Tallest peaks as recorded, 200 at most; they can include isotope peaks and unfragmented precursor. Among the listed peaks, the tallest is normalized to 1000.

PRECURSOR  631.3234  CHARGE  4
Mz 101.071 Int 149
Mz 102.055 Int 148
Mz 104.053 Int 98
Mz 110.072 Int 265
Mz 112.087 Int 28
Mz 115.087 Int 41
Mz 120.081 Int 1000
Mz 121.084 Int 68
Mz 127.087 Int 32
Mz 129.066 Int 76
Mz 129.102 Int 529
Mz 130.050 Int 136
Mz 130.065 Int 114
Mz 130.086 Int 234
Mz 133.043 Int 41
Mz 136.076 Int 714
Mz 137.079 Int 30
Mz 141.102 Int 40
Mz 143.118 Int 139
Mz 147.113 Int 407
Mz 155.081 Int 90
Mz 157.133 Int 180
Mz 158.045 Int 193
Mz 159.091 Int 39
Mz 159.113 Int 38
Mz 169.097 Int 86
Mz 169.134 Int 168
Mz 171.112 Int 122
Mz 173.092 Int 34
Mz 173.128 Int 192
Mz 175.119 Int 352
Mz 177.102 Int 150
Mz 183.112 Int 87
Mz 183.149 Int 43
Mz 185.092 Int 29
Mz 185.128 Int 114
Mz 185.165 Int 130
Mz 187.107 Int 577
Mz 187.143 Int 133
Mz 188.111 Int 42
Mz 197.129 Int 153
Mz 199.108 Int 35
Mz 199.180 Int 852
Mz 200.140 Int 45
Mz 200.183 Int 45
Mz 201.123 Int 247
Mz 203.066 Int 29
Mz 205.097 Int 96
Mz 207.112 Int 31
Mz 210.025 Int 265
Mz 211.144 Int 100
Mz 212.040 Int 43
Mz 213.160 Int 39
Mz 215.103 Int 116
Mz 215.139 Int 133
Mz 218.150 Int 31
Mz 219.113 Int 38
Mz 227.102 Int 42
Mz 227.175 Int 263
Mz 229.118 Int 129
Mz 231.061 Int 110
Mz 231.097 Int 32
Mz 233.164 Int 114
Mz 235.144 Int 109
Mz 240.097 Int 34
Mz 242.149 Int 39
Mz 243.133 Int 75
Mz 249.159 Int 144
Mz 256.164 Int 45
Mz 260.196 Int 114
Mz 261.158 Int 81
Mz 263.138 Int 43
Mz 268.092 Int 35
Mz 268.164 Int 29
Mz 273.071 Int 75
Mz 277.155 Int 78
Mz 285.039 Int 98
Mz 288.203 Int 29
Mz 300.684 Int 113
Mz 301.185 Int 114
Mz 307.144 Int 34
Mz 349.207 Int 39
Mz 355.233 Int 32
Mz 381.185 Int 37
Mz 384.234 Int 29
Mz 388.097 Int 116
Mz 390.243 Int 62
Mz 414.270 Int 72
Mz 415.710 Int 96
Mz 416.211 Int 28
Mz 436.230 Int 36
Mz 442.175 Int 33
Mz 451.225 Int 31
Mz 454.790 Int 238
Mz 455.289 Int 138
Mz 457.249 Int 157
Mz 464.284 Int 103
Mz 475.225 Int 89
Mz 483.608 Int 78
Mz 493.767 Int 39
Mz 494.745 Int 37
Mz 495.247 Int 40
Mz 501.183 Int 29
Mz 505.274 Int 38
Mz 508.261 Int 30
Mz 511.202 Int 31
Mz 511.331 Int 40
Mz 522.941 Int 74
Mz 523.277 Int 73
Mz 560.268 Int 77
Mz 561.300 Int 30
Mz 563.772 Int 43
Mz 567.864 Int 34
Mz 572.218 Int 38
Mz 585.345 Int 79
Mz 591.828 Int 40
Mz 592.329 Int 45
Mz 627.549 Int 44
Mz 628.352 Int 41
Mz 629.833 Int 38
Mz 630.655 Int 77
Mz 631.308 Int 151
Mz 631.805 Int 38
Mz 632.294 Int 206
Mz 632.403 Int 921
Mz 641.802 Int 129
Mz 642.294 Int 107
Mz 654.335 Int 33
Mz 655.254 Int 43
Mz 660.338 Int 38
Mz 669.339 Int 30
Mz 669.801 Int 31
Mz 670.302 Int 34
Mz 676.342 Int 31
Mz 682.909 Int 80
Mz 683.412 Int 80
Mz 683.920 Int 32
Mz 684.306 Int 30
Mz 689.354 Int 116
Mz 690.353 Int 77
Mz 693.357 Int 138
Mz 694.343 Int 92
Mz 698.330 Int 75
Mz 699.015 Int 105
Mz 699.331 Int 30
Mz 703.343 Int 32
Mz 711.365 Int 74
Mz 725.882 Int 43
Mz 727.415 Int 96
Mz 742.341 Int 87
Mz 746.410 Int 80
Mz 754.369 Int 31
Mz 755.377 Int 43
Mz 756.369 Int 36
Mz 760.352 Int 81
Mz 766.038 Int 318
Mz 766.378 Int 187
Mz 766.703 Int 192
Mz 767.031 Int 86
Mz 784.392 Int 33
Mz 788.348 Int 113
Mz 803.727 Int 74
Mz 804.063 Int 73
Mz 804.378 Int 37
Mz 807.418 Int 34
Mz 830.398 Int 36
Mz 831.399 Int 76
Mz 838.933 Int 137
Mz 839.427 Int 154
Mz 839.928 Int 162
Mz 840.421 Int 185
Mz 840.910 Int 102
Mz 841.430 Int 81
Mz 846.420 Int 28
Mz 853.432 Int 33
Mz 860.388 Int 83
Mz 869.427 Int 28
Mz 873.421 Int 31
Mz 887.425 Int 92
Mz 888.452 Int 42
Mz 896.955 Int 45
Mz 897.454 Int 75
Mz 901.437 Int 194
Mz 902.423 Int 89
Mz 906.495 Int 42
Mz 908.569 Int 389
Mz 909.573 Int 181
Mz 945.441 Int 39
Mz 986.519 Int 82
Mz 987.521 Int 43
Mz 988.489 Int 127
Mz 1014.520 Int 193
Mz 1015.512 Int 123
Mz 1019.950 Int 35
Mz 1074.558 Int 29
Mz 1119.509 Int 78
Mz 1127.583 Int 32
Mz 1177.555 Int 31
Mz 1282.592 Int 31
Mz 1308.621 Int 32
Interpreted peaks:
147.11 → y1
260.20 → y2
464.28 → y4
693.36 → y7
830.40 → y8
415.71 → y8²⁺
887.43 → y9
988.49 → y10
494.75 → y10²⁺
1119.51 → y11
560.27 → y11²⁺
1282.59 → y12
641.80 → y12²⁺
698.33 → y13²⁺
660.34 → y18³⁺
766.04 → y21³⁺
803.73 → y22³⁺
227.18 → b2
901.44 → b8
451.23 → b8²⁺
1014.52 → b9
1127.58 → b10
129.10 → y1-H2O
130.09 → y1-NH3
390.24 → y3-NH3
676.34 → y7-NH3
199.18 → a2
986.52 → a9
841.43 → prec³⁺
104.05 → Imm-M
110.07 → Imm-H
112.09 → Imm-R-NH3
120.08 → Imm-F
136.08 → Imm-Y
121.08 → Imm-F iso1
137.08 → Imm-Y iso1
200.18 → a2 iso1
416.21 → y8²⁺ iso1
495.25 → y10²⁺ iso1
766.38 → y21³⁺ iso1
804.06 → y22³⁺ iso1
987.52 → a9 iso1
Suggested sequence: LLSDDRSNILIYMTGHGGN[+0.9840]GFLK
Probability: 0.99
Mods: deamidation on N19
Cleavages seen: 15 of 22
From protein: GPI-anchor transamidase (PIGK, Q92643)
Organism: Homo sapiens
Precursor neutral mass: 2521.264 Da

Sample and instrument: The sample comes from Homo sapiens. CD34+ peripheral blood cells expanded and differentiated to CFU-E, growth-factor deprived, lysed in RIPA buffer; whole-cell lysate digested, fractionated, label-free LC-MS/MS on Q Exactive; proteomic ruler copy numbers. Conditions of this sample: strain: primary erythroid progenitor (CFU-E) cells; material: whole cell lysate; clinical group: healthy donor; treatment: unstimulated, growth factor deprived; method: label-free LC-MS/MS, Q Exactive. Digestion enzyme: trypsin. Fragmentation: HCD.